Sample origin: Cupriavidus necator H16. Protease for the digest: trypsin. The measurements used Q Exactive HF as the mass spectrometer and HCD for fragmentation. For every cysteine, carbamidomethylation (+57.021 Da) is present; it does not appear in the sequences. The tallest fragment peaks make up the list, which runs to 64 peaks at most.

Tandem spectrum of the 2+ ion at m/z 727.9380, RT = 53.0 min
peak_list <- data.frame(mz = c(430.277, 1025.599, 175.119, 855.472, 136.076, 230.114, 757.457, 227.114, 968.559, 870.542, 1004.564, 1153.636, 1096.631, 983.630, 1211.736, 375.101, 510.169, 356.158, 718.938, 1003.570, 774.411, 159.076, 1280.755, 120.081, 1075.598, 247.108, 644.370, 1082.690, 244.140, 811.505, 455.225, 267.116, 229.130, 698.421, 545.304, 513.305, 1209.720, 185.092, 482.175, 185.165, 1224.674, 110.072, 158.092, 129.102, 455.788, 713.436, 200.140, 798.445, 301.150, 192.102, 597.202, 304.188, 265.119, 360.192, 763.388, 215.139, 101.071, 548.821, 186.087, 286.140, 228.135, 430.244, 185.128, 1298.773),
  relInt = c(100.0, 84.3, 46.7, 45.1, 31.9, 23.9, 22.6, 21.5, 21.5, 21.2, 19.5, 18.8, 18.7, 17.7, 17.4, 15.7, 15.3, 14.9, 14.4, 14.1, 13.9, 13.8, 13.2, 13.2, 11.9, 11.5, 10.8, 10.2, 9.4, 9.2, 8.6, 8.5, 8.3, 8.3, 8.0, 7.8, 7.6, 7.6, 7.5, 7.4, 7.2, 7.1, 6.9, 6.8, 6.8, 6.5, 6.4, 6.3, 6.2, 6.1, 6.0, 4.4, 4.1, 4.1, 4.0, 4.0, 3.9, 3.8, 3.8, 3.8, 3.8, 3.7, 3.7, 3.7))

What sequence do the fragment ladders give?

Precursor at m/z 727.9380 and 2+, hence neutral mass 1453.861 Da.

Start at 19.018 (water plus a proton) and follow the y series from the C-terminus:
y1 175.119: +156.101 = R
y? 430.277: +255.158 = a gap, perhaps R + V
y? 545.304: +115.027 = D
y? 644.370: +99.066 = V
y? 757.457: +113.087 = L/I
y? 870.542: +113.085 = L/I
y? 983.630: +113.088 = L/I
y? 1082.690: +99.060 = V
y? 1211.736: +129.046 = E
Remaining mass between the last y ion and MH+: 243.13 = a gap, perhaps D + K, or R + S

b ions, from the N-terminus, starting at a proton (1.007):
b2 244.140: +243.133 = a gap, perhaps D + K, or R + S
b? 698.421: +454.281 = a gap (residues unknown)
b? 811.505: +113.084 = L/I
b? 1025.599: +214.094 = a gap, perhaps D + V
b? 1096.631: +71.032 = A
b? 1209.720: +113.089 = L/I
b? 1280.755: +71.035 = A
Beyond the last b ion, up to the whole peptide (MH+, less water): 156.10 = R

These singly charged ions give only part of the sequence: (243.133 Da)EVLLLVDALAR. Any L could be I.

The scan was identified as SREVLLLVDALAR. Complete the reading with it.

SR weighs 243.133, for the gap of 243.133.
The whole peptide comes to 1453.862 Da, against 1453.861 measured.

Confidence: very strong
Ions assigned: y4 (430.277), b9 (1025.599), y1 (175.119), y7 (757.457), b2-NH3 (227.114), y8 (870.542), b10 (1096.631), y9 (983.630), y11 (1211.736), b3-NH3 (356.158), precursor-H2O 2+ (718.938), b12 (1280.755), y6 (644.370), y10 (1082.690), b2 (244.140), b7 (811.505), b4-NH3 (455.225), y2-NH3 (229.130), b6 (698.421), y5 (545.304), b9 2+ (513.305), b11 (1209.720), y1-NH3 (158.092), b8 2+ (455.788), b10 2+ (548.821), internal-VDA (286.140), internal-AL (185.128)